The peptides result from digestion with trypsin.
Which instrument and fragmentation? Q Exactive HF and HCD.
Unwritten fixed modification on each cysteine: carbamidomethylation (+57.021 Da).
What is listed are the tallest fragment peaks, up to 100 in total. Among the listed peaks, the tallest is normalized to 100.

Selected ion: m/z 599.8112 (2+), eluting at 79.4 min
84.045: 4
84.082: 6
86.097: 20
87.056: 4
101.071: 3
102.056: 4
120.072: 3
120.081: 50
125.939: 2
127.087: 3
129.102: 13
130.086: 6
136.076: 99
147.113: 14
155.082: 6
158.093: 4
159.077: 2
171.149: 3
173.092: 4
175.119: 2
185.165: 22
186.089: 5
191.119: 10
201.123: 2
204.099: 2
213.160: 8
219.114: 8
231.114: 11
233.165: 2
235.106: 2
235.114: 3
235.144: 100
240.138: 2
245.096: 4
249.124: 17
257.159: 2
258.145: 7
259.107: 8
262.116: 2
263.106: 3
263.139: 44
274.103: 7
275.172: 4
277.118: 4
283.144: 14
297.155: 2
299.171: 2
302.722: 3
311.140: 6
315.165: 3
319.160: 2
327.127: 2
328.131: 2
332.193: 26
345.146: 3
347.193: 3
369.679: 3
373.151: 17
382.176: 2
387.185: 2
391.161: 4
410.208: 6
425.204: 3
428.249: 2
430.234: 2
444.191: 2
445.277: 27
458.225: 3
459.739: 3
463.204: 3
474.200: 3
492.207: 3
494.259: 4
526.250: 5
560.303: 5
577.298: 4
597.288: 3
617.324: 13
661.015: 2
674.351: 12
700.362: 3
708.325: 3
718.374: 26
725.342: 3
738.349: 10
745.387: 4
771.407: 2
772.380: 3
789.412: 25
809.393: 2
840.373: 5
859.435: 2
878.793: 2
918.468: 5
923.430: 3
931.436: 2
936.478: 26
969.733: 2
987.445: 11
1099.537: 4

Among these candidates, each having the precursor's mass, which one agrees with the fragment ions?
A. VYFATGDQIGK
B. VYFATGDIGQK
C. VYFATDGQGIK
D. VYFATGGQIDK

Option: B; peptide: VYFATGDIGQK.

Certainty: 0.99
Explained peaks: 235.144 is a2; 136.076 is Imm-Y; 120.081 is Imm-F; 263.139 is b2; 445.277 is y4; 936.478 is y9; 332.193 is y3; 718.374 is y7; 789.412 is y8; 86.097 is Imm-L/I; 283.144 is int YF-CO; 147.113 is y1; 617.324 is y6; 129.102 is y1-H2O; 191.119 is int FA-CO; 219.114 is int FA; 274.103 is int TGD; 258.145 is y2-NH3; 130.086 is y1-NH3; 410.208 is b3; 84.082 is Imm-K-NH3; 155.082 is int AT-H2O; 311.140 is int YF; 186.089 is int GQ; 560.303 is y5; 918.468 is y9-H2O; 1099.537 is y10; 158.093 is int GQ-CO; 84.045 is Imm-Q-NH3; 173.092 is int AT; 275.172 is y2; 101.071 is Imm-Q; 315.165 is y3-NH3; 459.739 is y9-H2O²⁺; 772.380 is y8-NH3; 700.362 is y7-H2O; 382.176 is int YFA; 771.407 is y8-H2O; 299.171 is int IGQ; 428.249 is y4-NH3; 387.185 is int TGDI; 159.077 is int TG; 257.159 is y2-H2O
Likely co-fragmented peptide: EFNAPM(+15.99)FAEK, charge 2, m/z 600.28; its peaks: 277.118 is b2; 347.193 is y3; 391.161 is b3; 494.259 is y4; 738.349 is y6; 809.393 is y7; 923.430 is y8